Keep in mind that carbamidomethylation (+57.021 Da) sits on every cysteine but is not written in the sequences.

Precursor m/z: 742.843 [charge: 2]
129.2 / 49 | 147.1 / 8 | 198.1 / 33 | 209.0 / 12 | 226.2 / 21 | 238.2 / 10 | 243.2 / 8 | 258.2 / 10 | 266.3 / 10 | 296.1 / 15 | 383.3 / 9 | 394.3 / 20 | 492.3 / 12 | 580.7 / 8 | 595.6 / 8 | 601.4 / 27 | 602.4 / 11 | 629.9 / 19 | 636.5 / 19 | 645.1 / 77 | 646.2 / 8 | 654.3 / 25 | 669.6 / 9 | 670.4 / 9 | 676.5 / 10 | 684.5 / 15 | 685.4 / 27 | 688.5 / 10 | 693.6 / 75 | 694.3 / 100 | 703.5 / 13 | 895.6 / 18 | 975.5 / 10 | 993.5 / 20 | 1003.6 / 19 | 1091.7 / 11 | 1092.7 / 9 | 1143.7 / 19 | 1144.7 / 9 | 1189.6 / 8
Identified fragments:
- 993.5: y8
- 129.2: b2 +AG
- 226.2: b3 +P
- 492.3: b5 +EH
- 1143.7: b11
- 676.5: y5-H2O
- 895.6: y8-H3PO4
- 975.5: y8-H2O
- 629.9: y11-H3PO4++
- 198.1: a3
- 693.6: prec-H3PO4++
- 1144.7: b11 isotope
Match: AGPEHPAMVRPS[Phospho]R - fairly confident
Modifications: phosphorylation on S12
Chemical formula: C59H98N21O20PS
Calculated monoisotopic mass: 1483.6755 Da
Protein: Ras-interacting protein 1 (RASIP1, Q5U651)
Position in protein: 442-454
Species: Homo sapiens
Neutral mass: 1483.671 Da

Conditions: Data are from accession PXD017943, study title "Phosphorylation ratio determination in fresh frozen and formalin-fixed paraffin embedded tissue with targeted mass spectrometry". The sample analysed here came from Homo sapiens. Conditions of this sample: material: fresh frozen brain tissue; clinical group: normal brain. The measurements were made on Orbitrap Fusion Lumos. Low-resolution MS/MS; allow 0.5 m/z on fragment masses.